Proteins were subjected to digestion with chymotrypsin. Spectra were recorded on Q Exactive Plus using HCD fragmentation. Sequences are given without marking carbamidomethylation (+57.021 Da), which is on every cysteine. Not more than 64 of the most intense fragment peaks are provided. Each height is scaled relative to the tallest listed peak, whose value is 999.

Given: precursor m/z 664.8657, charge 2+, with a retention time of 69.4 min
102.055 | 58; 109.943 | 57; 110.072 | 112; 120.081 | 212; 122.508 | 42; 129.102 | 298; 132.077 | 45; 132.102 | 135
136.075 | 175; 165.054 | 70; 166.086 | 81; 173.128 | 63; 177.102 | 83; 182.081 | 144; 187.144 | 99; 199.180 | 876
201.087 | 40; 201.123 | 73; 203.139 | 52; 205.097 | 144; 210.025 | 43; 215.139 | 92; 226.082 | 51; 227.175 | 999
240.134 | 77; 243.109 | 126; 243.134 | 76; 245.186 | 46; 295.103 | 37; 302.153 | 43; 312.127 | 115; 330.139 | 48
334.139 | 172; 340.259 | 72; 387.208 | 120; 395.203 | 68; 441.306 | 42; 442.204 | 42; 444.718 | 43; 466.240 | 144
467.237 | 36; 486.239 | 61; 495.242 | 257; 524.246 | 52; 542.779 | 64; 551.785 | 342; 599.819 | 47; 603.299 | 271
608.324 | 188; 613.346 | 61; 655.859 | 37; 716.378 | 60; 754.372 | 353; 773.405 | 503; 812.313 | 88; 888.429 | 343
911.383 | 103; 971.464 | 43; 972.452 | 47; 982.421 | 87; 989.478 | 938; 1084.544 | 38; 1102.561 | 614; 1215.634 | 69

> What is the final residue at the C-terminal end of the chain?
That is tyrosine (Y).

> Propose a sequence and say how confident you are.
ILITN(+0.98)GLHARGY (prob. 0.90)

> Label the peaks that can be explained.
182.081 y1
395.203 y3
466.240 y4
603.299 y5
716.378 y6
773.405 y7
387.208 y7(2+)
888.429 y8
444.718 y8(2+)
989.478 y9
495.242 y9(2+)
1102.561 y10
551.785 y10(2+)
608.324 y11(2+)
227.175 b2
340.259 b3
441.306 b4
971.464 y9-18
972.452 y9-17
486.239 y9-18(2+)
1084.544 y10-18
542.779 y10-18(2+)
599.819 y11-17(2+)
199.180 a2
655.859 p-18(2+)
187.144 int. IT-28
215.139 int. IT
110.072 immonium H
136.075 immonium Y

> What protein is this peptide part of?
Hyaluronan and proteoglycan link protein 2 (HAPLN2, Q9GZV7), residues 83 to 94.

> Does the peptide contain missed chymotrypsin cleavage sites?
Yes, 2; the enzyme did not cut after L2 and L7.

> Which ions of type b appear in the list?
b2, b3 and b4.